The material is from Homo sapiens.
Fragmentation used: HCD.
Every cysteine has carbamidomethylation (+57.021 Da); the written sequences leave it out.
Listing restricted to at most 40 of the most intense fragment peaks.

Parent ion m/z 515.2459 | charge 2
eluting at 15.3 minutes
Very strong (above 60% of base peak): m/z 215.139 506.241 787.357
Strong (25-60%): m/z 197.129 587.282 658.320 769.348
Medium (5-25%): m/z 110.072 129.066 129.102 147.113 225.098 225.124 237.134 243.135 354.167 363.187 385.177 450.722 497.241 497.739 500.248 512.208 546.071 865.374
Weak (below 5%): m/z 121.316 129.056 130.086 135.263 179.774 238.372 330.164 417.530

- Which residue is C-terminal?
  That is lysine (K).

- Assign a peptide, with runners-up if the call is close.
    EIEASHSEK - secure

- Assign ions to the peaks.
  110.07 (imm H); 129.10 (y1-H2O); 130.09 (y1-NH3); 147.11 (y1); 215.14 (a2); 225.10 (SH internal); 225.12 (b2-H2O); 243.14 (b2); 354.17 (b3-H2O); 363.19 (y3); 385.18 (y7-H2O(2+)); 450.72 (y8(2+)); 500.25 (y4); 506.24 (parent-H2O(2+)); 587.28 (y5); 658.32 (y6); 769.35 (y7-H2O); 787.36 (y7); 865.37 (b8-H2O)

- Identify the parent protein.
  Microtubule-associated tumor suppressor 1 (MTUS1, Q9ULD2), residues 1050 to 1058.

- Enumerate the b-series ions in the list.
  b2.

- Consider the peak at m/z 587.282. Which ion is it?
  The peak at m/z 587.282 is the ion y5, which here means the last 5 residues (SHSEK), charge 1+.

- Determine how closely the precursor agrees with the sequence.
  Expected m/z 515.2460; deviation -0.2 ppm.